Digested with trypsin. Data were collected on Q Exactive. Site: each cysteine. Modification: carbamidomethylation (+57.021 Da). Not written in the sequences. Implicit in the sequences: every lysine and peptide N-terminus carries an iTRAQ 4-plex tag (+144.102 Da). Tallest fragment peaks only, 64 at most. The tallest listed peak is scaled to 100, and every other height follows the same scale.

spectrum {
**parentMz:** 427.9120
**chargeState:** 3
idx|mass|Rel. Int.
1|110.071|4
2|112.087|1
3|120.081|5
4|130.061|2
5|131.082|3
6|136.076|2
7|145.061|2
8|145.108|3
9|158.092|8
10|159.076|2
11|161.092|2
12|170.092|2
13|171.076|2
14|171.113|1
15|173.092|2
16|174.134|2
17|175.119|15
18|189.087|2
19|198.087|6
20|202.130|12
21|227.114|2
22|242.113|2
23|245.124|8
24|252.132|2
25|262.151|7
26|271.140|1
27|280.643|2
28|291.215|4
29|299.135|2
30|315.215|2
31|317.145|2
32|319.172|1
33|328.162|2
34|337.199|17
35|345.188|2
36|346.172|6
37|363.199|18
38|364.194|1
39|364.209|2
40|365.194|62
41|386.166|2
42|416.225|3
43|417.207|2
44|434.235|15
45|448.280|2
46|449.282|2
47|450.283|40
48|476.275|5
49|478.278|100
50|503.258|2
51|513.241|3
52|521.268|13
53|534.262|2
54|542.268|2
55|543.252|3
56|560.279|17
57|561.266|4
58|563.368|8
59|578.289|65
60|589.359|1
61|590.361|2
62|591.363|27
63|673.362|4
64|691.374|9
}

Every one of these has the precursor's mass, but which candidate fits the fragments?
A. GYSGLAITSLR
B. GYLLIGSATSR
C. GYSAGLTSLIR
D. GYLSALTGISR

Answer: B
How many b and y ions match? 5 for A, 11 for B, 4 for C and 5 for D.

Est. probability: 99%
Ions assigned: 478.28: b(3); 578.29: y(6); 365.19: b(2); 450.28: a(3); 591.36: b(4); 363.20: y(3); 560.28: y(6)-H2O; 337.20: a(2); 175.12: y(1); 434.24: y(4); 521.27: y(5); 202.13: b(1); 691.37: y(7); 563.37: a(4); 245.12: y(2)-NH3; 158.09: y(1)-NH3; 262.15: y(2); 346.17: y(3)-NH3; 673.36: y(7)-H2O; 561.27: y(6)-NH3; 131.08: internal SA-CO; 416.23: y(4)-H2O; 145.11: cleaved tag; 145.06: internal GS; 189.09: internal TS; 252.13: y(5)-H2O++; 280.64: y(6)-H2O++; 317.15: internal GSAT; 136.08: immonium Y; 345.19: y(3)-H2O; 174.13: a(1); 171.08: internal TS-H2O; 173.09: internal AT; 503.26: y(5)-H2O; 159.08: internal SA; 417.21: y(4)-NH3; 161.09: internal TS-CO; 112.09: immonium R-NH3; 171.11: internal IG